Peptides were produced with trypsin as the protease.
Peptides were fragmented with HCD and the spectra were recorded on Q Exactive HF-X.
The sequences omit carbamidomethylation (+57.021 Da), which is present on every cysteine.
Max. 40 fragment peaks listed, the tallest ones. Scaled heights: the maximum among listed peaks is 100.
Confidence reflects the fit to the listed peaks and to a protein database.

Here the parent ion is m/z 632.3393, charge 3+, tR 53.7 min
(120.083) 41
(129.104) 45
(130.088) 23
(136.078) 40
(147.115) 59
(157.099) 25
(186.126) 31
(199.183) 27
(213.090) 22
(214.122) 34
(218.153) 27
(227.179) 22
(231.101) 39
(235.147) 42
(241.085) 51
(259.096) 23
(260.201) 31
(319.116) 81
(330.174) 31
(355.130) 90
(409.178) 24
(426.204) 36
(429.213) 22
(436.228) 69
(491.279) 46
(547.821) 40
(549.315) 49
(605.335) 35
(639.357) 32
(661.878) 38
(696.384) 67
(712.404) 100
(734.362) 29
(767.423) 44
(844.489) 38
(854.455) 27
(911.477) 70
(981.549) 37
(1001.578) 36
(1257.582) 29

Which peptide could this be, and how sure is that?
EENVTLDIHDGDLALLK
ID confidence: secure

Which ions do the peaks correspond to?
| m/z | ion |
|---|---|
| 129.10 | y1-H2O |
| 130.09 | y1-NH3 |
| 147.12 | y1 |
| 231.10 | a2 |
| 241.09 | b2-H2O |
| 259.10 | b2 |
| 260.20 | y2 |
| 330.17 | int(TLD) |
| 355.13 | b3-H2O |
| 491.28 | y9^2 |
| 547.82 | y10^2 |
| 605.34 | y11^2 |
| 661.88 | y12^2 |
| 712.40 | y13^2 |
| 844.49 | y8 |
| 981.55 | y9 |

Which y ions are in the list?
y1, y2, y8, y9, y10, y11, y12 and y13.

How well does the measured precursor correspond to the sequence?
m/z (calc) = 632.3301; error = +14.6 ppm.

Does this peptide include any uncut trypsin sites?
Zero.

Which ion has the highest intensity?
The ion at m/z 712.404 is y13^2, corresponding to the last 13 residues (TLDIHDGDLALLK), charge 2+.